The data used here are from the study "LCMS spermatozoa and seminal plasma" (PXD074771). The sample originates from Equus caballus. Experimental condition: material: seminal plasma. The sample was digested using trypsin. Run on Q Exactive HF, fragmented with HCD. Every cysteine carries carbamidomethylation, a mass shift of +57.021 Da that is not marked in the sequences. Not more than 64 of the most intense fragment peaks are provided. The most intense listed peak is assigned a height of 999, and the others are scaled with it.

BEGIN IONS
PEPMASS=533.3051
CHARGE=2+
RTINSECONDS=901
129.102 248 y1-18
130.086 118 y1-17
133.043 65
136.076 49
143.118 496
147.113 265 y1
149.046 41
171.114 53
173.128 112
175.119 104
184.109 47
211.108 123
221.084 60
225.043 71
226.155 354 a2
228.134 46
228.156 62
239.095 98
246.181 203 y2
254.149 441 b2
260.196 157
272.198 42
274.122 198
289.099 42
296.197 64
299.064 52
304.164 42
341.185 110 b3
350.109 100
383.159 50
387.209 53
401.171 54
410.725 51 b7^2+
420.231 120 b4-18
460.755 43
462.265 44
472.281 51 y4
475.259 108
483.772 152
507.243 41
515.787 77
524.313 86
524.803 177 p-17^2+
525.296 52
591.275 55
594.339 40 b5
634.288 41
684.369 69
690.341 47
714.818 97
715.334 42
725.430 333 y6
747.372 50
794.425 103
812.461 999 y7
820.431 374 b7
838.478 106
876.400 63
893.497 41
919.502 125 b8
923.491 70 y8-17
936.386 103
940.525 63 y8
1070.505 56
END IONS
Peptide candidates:
  (+26)-VQSPRPEVK	medium, 80%
Measured neutral mass: 1064.596 Da